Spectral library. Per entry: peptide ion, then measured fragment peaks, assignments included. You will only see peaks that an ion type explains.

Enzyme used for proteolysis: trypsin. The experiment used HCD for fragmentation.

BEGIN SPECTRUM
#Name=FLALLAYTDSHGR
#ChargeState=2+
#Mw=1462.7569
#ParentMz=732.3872
1203.609 (329) y11;
1132.577 (266) y10;
1019.488 (697) y9;
906.405 (1000) y8;
835.368 (558) y7;
672.305 (240) y6;
571.258 (64) y5;
566.791 (77) y10^2+;
558.364 (56) b5;
510.248 (55) y9^2+;
456.231 (160) y4;
445.281 (221) b4;
417.286 (127) a4;
332.196 (574) b3;
298.212 (138) LAL internal;
261.159 (361) b2;
233.165 (240) a2;
185.128 (53) LA internal;
175.119 (53) y1;
157.133 (50) LA-CO internal;
136.076 (70) immonium Y
END SPECTRUM
Estimated confidence: high, 99%